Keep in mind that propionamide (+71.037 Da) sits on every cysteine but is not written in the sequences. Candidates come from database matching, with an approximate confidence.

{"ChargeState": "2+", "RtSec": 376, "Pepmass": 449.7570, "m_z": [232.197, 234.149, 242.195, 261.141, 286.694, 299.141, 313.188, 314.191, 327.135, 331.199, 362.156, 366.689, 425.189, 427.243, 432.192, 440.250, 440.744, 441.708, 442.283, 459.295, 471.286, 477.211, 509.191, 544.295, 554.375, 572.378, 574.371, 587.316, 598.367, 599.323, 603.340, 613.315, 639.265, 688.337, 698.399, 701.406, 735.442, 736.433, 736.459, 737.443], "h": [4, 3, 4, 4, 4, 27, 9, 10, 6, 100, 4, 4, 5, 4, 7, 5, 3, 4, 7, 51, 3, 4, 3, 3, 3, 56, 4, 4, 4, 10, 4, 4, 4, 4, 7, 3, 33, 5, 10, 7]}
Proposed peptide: YYLKPSK
Certainty: secure, 99%
Calculated mass: 897.4960 Da
Precursor mass error: +3.8 ppm
Explained intensity: 66%
Cleavages seen: 5 of 6
Source protein: Protein NipSnap homolog 3A (NIPSNAP3A, Q9UFN0)
Protein positions: 42-48
Residues whose order the peaks leave open: S6-K7
Peaks accounted for:
| m/z | ion |
|---|---|
| 234.15 | y2 |
| 331.20 | y3 |
| 459.30 | y4 |
| 572.38 | y5 |
| 286.69 | y5 2+ |
| 735.44 | y6 |
| 327.14 | b2 |
| 313.19 | y3-H2O |
| 299.14 | a2 |

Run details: The sample was taken from Homo sapiens. Sample conditions: material: cerebral cortex; clinical group: chronic traumatic encephalopathy; extract: sarkosyl-insoluble fraction. Digestion of the proteins employed trypsin. For these measurements the instrument was timsTOF Pro.